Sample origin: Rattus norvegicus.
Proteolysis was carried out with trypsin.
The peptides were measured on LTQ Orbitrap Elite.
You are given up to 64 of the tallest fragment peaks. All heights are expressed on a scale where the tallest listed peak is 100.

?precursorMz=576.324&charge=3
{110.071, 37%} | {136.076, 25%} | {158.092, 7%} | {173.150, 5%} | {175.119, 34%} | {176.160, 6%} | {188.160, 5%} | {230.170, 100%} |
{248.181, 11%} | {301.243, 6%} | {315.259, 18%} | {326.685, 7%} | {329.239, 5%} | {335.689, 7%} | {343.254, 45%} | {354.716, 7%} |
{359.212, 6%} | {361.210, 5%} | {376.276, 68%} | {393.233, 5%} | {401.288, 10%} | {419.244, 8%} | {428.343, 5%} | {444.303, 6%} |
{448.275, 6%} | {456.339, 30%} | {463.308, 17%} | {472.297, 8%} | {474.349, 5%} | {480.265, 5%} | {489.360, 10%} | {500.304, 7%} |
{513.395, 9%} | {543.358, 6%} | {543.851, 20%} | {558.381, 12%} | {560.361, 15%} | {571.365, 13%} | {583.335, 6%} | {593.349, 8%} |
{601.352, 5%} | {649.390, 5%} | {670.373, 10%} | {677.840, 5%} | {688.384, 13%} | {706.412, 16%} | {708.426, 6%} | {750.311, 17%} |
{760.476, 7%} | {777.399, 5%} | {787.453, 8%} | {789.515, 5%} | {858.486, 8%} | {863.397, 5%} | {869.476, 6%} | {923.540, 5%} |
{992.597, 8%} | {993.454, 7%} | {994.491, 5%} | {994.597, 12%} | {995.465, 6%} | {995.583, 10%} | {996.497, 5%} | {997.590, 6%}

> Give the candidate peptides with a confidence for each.
[+229.1629]-AAQTSVAYGC[+57.0215]IK[+229.1629]
Reliability: 99%

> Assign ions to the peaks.
136.076 imm(Y), 230.170 cleaved tag, 376.276 y1, 489.360 y2, 500.304 b3, 583.335 b4-18, 601.352 b4, 649.390 y3, 670.373 b5-18, 688.384 b5, 706.412 y4, 787.453 b6, 858.486 b7, 869.476 y5

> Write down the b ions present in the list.
b3, b4, b5, b6 and b7.